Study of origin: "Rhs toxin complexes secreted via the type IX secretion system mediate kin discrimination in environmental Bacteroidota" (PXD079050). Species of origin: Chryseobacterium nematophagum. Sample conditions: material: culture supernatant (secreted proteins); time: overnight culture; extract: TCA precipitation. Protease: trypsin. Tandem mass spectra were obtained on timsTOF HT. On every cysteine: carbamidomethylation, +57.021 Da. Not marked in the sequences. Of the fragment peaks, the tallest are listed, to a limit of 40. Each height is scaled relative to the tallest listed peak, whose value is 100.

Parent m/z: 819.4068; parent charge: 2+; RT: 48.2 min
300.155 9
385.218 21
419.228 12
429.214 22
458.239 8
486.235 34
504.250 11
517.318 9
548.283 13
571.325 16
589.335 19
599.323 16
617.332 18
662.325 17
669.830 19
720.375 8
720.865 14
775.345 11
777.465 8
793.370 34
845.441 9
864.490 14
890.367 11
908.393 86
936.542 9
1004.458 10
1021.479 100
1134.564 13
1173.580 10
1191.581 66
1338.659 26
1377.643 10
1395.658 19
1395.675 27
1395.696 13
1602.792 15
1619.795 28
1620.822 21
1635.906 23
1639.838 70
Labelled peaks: y3 +HTK = 385.218, y4 +Y = 548.283, y5 +N = 662.325, y6 +M = 793.370, y7 +D = 908.393, y8 +L = 1021.479, y9 +I = 1134.564, y10 +G = 1191.581, y11 +F = 1338.659, y11(2+) = 669.830, y12 +G = 1395.675, b3 +Q(deam)LG = 300.155, b5 +FG = 504.250, b6 +I = 617.332, b8 +LD = 845.441, y8-NH3 = 1004.458, y10-H2O = 1173.580, b4-H2O = 429.214, b5-H2O = 486.235, b6-H2O = 599.323, a6 = 589.335
Sequence: Q(deam)LGFGILDMNYHTK [99%]
Formula: C74H112N18O22S
Calculated monoisotopic mass: 1636.7919 Da
Mass error: +4.3 ppm
Order not fixed by the main ion series: Q1-L2, H12-K14